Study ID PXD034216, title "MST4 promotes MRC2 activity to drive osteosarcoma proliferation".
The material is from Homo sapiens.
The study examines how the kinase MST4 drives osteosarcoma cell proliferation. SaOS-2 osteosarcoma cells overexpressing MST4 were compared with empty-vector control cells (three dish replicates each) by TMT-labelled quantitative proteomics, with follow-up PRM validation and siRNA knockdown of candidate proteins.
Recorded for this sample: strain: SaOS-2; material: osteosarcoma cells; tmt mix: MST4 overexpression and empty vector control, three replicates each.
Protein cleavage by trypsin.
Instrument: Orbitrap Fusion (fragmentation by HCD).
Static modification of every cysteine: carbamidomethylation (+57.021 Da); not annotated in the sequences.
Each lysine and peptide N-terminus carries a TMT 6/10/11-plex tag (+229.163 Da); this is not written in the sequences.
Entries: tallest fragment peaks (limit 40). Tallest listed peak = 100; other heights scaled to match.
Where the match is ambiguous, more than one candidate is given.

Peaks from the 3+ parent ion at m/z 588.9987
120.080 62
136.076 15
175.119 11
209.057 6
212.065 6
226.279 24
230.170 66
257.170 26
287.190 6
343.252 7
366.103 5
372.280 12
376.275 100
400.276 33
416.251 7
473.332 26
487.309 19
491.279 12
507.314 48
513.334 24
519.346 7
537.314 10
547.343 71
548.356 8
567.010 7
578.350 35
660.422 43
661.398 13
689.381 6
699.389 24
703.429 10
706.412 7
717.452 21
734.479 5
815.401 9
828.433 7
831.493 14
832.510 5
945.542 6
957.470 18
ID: GIFLGNNNQAMK
Probability correct: 0.99
Mods: only the fixed ones
Chemical formula: C72[13C]8H131N19[15N]2O21S
Backbone bonds with an ion: 11 of 11
Observed mass: 1763.974 Da
Residues whose order the peaks leave open: none
Annotated peaks: imm. F at 120.080; cleaved tag at 230.170; b1 at 287.190; a2 at 372.280; y1 at 376.275; b2 at 400.276; y2 at 507.314; a3 at 519.346; b3 at 547.343; y3 at 578.350; b4 at 660.422; y4-NH3 at 689.381; y4 at 706.412; b5 at 717.452; b6 at 831.493; b7 at 945.542